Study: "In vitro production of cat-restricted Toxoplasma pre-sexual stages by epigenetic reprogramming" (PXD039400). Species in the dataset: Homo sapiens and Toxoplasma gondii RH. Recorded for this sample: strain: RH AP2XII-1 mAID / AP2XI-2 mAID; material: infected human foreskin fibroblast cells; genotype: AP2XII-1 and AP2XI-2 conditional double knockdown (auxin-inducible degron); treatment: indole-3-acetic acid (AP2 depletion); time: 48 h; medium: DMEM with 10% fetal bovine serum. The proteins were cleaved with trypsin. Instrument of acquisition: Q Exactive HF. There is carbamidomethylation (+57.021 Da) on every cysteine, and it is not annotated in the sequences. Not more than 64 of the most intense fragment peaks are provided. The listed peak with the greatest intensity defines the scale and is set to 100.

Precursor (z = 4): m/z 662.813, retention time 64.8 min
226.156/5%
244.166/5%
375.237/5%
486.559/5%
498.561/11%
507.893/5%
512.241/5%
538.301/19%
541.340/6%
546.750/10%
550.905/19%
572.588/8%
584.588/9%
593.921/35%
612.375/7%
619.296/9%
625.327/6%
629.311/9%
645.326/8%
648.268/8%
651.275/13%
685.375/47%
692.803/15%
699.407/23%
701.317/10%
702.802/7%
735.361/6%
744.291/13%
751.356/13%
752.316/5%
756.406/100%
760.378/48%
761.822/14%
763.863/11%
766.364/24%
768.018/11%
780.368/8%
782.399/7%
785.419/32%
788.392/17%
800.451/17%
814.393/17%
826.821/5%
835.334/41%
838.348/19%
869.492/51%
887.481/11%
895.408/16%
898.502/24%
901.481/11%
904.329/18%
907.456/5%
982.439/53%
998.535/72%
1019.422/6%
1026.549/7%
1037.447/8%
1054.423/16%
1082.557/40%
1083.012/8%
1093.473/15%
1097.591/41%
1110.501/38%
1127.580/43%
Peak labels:
y3 +TVR 375.237
y4 +Y 538.301
y5 +F 685.375
y6 +A 756.406
y7 +I 869.492
y8 +E 998.535
y9 +E 1127.580
y13++ 760.378
b7 744.291
b8 +C 904.329
b13++ 692.803
b14+++ +H 507.893
b15+++ +E 550.905
b16+++ +E 593.921
b18++ +IA 982.439
int(PK) 226.156
int(PASHEE) 651.275
Candidates:
  M(ox)VTHGSDCPKPASHEEIAFYTVR (98%)
Elemental formula: C114H174N32O37S2 | Calculated monoisotopic mass: 2647.2159 Da | Share of listed intensity explained: 47% | Neutral mass: 2647.223 Da | Peptide ends: one end was not made by the enzyme | Residues whose order the peaks leave open: M1-D7, P9-K10, P11-S13, T21-R23